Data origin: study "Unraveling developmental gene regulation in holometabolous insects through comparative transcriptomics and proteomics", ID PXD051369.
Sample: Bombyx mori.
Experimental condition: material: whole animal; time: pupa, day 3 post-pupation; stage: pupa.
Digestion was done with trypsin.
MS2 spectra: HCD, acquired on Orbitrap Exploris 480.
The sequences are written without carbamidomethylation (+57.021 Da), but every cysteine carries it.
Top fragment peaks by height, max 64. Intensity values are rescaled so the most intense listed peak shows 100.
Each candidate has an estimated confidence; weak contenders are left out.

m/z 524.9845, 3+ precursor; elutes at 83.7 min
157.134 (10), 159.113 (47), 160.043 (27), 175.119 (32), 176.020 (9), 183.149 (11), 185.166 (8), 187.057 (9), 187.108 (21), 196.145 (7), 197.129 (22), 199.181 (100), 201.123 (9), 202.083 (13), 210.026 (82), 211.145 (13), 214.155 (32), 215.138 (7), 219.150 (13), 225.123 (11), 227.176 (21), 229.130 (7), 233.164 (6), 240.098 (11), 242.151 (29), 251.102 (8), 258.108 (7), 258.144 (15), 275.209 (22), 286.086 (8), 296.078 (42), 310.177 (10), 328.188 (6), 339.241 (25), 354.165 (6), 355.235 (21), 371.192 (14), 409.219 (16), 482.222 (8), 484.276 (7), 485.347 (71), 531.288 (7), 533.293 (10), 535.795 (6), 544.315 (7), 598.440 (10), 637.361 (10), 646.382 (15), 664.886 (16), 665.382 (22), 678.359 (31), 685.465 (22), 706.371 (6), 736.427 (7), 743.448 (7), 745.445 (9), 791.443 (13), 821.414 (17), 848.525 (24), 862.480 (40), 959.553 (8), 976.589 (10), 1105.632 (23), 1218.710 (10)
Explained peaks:
- a2, 199.18
- b2, 227.18
- y2, 275.21
- internal-PLK, 339.24
- b3, 355.24
- internal-QIE, 371.19
- internal-IQIE, 484.28
- y4, 485.35
- y9-H2O++, 544.32
- y5, 598.44
- y11-H2O++, 664.89
- y11-NH3++, 665.38
- y6, 685.47
- y7, 848.53
- y8-NH3, 959.55
- y8, 976.59
- y9, 1105.63
- y10, 1218.71
Sequence: IIQIEQYSLPLKK [firm, 99%]
Mods: none | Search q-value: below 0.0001 | Source protein: Uncharacterized protein (A0A8R2DKY0) | Order not fixed by the main ion series: P10-L11